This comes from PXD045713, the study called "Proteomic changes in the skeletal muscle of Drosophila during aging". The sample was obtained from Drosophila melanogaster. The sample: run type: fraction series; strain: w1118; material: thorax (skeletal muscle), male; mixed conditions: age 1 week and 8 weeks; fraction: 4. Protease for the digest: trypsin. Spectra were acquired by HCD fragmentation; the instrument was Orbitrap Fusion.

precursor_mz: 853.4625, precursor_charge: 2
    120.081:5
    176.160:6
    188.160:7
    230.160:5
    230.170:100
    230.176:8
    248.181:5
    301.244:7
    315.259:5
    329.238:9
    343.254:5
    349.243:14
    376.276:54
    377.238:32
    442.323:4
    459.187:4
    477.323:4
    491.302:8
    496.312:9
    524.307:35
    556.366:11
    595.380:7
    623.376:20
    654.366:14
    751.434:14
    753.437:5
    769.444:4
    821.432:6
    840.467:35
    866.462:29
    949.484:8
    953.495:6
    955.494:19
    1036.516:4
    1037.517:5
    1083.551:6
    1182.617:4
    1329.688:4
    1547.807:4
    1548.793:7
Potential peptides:
- [TMT6plex]-FFVQDSVYDK[TMT6plex] | high, 99%
Mass error: -1.4 ppm
Bonds covered: 9 of 9
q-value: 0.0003
Explained peaks: imm. F 120.081, tag ion 230.170, a1 349.243, y1 376.276, b1 377.238, y2 491.302, a2 496.312, b2 524.307, a3 595.380, b3 623.376, y3 654.366, b4 751.434, y4 753.437, y5 840.467, b5 866.462, b6 953.495, y6 955.494, y7 1083.551, y8 1182.617, y9 1329.688